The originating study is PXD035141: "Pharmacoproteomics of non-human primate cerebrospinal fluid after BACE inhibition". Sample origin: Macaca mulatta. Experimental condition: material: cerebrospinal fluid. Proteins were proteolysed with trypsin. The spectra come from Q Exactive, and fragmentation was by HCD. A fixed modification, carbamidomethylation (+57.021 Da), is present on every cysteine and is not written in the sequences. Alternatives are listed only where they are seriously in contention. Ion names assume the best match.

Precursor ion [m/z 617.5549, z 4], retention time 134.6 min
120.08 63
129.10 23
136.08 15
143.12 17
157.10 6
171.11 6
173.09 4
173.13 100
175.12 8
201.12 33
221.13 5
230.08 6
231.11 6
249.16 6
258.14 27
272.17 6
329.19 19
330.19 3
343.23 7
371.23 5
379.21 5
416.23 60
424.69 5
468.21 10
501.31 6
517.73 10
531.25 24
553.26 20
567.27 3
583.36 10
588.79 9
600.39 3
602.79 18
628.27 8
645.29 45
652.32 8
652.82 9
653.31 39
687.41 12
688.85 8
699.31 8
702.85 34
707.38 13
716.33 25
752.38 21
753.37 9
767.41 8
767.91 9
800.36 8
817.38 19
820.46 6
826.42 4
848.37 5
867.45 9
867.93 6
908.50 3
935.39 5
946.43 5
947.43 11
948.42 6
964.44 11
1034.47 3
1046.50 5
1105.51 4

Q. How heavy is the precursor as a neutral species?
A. M = (m/z − 1.00728) × 4 = 2466.190 Da.

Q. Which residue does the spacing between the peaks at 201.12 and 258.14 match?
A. With a residue mass of 57.02, glycine (G) matches the gap of 57.02.

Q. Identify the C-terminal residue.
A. It is arginine (R).

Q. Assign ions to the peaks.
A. y1 +R = 175.12, y2 +P = 272.17, y3 +G = 329.19, y4 +S = 416.23, y5 +D = 531.25, y6 +N = 645.29, y7 +A = 716.33, y8 +T = 817.38, y9 +F = 964.44, b2 +SL = 201.12, b3 +G = 258.14, b4 +I = 371.23, b11²⁺ = 588.79, b12²⁺ +E = 653.31, b13²⁺ +V = 702.85, b14²⁺ +V = 752.38, y6-NH3 = 628.27, y7-NH3 = 699.31, y9-NH3 = 947.43, a2 = 173.13, a4 = 343.23, LG-CO internal = 143.12, LG internal = 171.11, TA internal = 173.09, ND internal = 230.08, F immonium = 120.08

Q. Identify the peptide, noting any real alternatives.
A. SLGISPFHEHAEVVFTANDSGPR, confident